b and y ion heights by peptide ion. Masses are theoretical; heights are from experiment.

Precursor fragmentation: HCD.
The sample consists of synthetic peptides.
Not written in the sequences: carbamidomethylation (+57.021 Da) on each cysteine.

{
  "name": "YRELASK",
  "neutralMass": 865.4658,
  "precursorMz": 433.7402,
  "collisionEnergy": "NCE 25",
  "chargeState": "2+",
  "mzs": [147.113, 234.145, 305.182, 320.172, 360.687, 418.266, 449.214, 547.309, 562.298, 633.336, 720.367],
  "intensities": [48, 44, 9, 5, 2, 5, 10, 8, 24, 89, 100],
  "label": ["y1+", "y2+", "y3+", "b2+", "b6++", "y4+", "b3+", "y5+", "b4+", "b5+", "b6+"]
}

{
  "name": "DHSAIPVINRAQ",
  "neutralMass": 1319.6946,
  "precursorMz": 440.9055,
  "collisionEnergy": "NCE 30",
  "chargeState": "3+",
  "mzs": [147.076, 218.114, 253.093, 301.174, 311.153, 340.125, 374.215, 399.235, 411.162, 488.258, 524.246, 601.342, 621.299, 700.410, 720.367, 797.463],
  "intensities": [6, 3, 15, 2, 8, 9, 6, 10, 44, 60, 97, 100, 7, 20, 8, 9],
  "label": ["y1+", "y2+", "b2+", "y5++", "b6++", "b3+", "y3+", "y7++", "b4+", "y4+", "b5+", "y5+", "b6+", "y6+", "b7+", "y7+"]
}

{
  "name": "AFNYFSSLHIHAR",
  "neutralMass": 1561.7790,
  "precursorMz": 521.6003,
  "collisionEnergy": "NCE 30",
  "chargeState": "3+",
  "mzs": [175.119, 219.113, 246.156, 317.183, 333.156, 373.725, 383.215, 417.241, 460.757, 496.219, 496.299, 534.291, 615.823, 633.358, 672.844, 746.442, 833.474, 920.506, 1067.574],
  "intensities": [7, 36, 10, 13, 17, 5, 35, 17, 53, 3, 28, 92, 71, 39, 100, 12, 20, 48, 27],
  "label": ["y1+", "b2+", "y2+", "y5++", "b3+", "y6++", "y3+", "y7++", "y8++", "b4+", "y4+", "y9++", "y10++", "y5+", "y11++", "y6+", "y7+", "y8+", "y9+"]
}

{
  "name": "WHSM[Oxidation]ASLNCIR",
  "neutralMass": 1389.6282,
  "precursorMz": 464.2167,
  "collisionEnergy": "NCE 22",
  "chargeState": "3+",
  "mzs": [175.119, 279.610, 281.642, 288.203, 315.129, 324.146, 338.184, 358.645, 381.700, 415.187, 448.234, 472.208, 552.224, 562.277, 602.782, 629.250, 675.361, 716.282, 762.393, 829.366, 943.409],
  "intensities": [7, 4, 10, 9, 5, 2, 8, 26, 3, 7, 25, 1, 1, 100, 1, 15, 40, 26, 7, 10, 1],
  "label": ["y1+", "b4++", "y4++", "y2+", "b5++", "b2+", "y5++", "b6++", "y6++", "b7++", "y3+", "b8++", "b9++", "y4+", "y10++", "b5+", "y5+", "b6+", "y6+", "b7+", "b8+"]
}

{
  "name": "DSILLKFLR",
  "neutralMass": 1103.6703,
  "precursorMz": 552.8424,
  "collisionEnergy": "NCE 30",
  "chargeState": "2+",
  "mzs": [175.119, 203.066, 288.203, 316.150, 338.729, 395.271, 429.234, 435.271, 451.813, 495.329, 542.318, 563.366, 676.450, 789.535, 817.482, 902.619],
  "intensities": [14, 14, 7, 55, 5, 39, 34, 36, 34, 30, 7, 80, 100, 86, 2, 11],
  "label": ["y1+", "b2+", "y2+", "b3+", "y5++", "y6++", "b4+", "y3+", "y7++", "y8++", "b5+", "y4+", "y5+", "y6+", "b7+", "y7+"]
}